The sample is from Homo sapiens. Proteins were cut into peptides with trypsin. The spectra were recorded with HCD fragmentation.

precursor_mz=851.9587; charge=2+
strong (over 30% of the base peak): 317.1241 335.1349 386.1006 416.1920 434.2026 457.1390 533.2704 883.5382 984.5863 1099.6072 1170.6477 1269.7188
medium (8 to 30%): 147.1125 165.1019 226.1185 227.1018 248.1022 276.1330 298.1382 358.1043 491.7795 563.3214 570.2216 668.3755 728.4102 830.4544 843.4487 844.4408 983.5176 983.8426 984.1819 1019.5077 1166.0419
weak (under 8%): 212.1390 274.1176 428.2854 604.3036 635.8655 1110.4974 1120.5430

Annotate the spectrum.
147.1125 y1, 227.1018 internal-PE, 248.1022 b2, 317.1241 b3-H2O, 335.1349 b3, 416.1920 b4-H2O, 434.2026 b4, 533.2704 b5, 604.3036 b6, 728.4102 y13++, 843.4487 precursor-NH3++, 883.5382 y7, 984.5863 y8, 1099.6072 y9, 1170.6477 y10, 1269.7188 y11

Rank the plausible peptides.
[+43.0058]-GFSVVADTPELQRIK
Confidence: 99%
Not ruled out: nothing close

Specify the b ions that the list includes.
b2, b3, b4, b5 and b6.

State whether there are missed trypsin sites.
The missed-cleavage count is 1, with no cut after R13.